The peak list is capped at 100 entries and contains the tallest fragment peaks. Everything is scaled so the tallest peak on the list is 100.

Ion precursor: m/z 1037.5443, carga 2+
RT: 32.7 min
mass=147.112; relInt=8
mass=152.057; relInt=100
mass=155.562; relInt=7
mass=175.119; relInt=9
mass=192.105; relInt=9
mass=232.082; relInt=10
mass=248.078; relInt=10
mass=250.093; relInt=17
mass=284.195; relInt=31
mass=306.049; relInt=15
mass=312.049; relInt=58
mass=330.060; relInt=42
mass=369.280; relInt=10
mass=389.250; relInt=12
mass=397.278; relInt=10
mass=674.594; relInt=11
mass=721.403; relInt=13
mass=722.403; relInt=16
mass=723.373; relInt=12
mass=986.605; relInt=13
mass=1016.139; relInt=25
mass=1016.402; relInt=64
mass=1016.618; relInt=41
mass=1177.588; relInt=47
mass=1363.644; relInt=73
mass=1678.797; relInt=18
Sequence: IGLLWQGEGGDQVFANLTR (confidence 0.90)
Mods: none; Elemental formula: C93H144N26O28; Calculated mass: 2073.0643 Da; Precursor mass error: +4.7 ppm; Backbone bonds with an ion: 7 of 18; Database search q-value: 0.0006; Organism: Caulobacter vibrioides; Residues the ladder does not order: I1-L3, W5-Q6, G7-E8, G9-V13, F14-N16, L17-T18
Peak identities: 175.12 (y1), 389.25 (y3), 721.40 (y6), 1177.59 (y11), 1363.64 (y13), 284.20 (b3), 397.28 (b4)

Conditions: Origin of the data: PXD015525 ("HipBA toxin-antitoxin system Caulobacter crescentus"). The sample was obtained from Caulobacter vibrioides NA1000. Experimental condition: strain: NA1000; material: cells; genotype: wild type; time: exponential phase; medium: PYE; extract: SCX fraction, IMAC phosphopeptide enrichment. The protease used was trypsin. Spectra were acquired by HCD fragmentation; the instrument was Q Exactive.